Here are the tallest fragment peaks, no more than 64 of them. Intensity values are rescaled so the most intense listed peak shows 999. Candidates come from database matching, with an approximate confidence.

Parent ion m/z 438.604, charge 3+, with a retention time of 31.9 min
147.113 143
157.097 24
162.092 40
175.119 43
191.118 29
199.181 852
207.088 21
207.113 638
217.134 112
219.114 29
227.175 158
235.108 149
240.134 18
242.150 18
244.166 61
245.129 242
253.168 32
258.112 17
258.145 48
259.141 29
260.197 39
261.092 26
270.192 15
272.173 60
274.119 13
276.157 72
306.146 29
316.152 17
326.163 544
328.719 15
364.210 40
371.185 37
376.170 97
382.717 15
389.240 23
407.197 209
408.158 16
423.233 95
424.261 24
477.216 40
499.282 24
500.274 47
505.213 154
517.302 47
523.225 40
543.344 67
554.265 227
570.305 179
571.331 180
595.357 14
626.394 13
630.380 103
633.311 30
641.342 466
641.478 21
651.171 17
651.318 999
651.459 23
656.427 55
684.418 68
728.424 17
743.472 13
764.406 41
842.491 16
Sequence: LRPGFIIQELK
Assignment confidence: probable
PTMs: none
Formula: C62H104N16O15
Theoretical neutral mass: 1312.7867 Da
Observed mass: 1312.790 Da
Peptide ends: one end was not made by the enzyme
Assignments:
147.11: y1 +K
260.20: y2 +L
389.24: y3 +E
517.30: y4 +Q
630.38: y5 +I
743.47: y6 +I
270.19: b2 +LR
424.26: b4 +PG
571.33: b5 +F
684.42: b6 +I
499.28: y4-H2O
500.27: y4-NH3
253.17: b2-NH3
175.12: b3-H2O 2+
543.34: a5
656.43: a6

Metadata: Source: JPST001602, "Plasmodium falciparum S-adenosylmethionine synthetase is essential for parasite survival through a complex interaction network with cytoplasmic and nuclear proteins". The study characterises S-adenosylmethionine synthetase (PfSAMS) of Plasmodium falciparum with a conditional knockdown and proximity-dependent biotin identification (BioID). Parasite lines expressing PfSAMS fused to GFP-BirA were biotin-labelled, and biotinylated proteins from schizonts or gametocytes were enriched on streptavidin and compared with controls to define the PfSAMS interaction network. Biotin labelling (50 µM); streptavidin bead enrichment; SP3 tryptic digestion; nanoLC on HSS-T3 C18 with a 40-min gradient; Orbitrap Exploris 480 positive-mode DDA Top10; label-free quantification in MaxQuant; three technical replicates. The sample: organism: Plasmodium falciparum; strain: NF54; extract: streptavidin pull-down of biotinylated proteins; method: nanoLC-MS/MS Orbitrap Exploris 480 DDA positive mode. Cleaved with trypsin. Fragmentation type: HCD.